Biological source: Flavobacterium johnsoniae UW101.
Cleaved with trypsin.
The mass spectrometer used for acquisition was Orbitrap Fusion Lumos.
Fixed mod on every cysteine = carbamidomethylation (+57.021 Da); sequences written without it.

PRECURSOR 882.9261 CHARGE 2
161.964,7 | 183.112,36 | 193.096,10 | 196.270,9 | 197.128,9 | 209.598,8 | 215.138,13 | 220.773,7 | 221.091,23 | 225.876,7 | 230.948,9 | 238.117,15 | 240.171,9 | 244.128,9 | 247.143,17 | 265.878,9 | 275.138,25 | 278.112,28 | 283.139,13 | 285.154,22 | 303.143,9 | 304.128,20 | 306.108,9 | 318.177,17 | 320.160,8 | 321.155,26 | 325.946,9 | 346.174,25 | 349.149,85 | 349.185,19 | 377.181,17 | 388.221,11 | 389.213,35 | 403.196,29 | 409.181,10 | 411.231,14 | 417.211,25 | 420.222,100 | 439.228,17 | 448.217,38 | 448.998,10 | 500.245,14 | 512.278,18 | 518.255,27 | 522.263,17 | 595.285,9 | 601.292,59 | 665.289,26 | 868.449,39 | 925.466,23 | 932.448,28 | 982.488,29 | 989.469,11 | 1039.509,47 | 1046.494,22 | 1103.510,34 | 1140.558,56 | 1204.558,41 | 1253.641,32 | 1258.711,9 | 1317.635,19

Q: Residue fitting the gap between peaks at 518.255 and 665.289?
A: The residue mass of methionine (M) with oxidation is 147.035, which matches the gap of 147.034.

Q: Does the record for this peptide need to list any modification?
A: Reportable modification: yes; oxidation on M14.

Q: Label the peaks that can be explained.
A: 318.18 y3 | 389.21 y4 | 518.26 y5 | 665.29 y6 | 932.45 y9 | 989.47 y10 | 1046.49 y11 | 1103.51 y12 | 1204.56 y13 | 1317.64 y14 | 349.15 b4 | 448.22 b5 | 244.13 y2-NH3 | 500.25 y5-H2O | 601.29 y6-CH4SO | 868.45 y9-CH4SO | 925.47 y10-CH4SO | 982.49 y11-CH4SO | 1039.51 y12-CH4SO | 1140.56 y13-CH4SO | 1253.64 y14-CH4SO | 321.16 a4 | 420.22 a5 | 278.11 int(GYG) | 320.16 int(YGV) | 377.18 int(GYGV)

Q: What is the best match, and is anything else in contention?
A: AGYGVITGGGPGIM(ox)EAGNK (99%)

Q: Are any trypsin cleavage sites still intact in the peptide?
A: Missed sites: 0.

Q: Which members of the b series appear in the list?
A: b4 and b5.

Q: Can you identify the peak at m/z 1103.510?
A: The peak at m/z 1103.510 is the ion y12, which here means the last 12 residues (GGGPGIMEAGNK), charge 1+.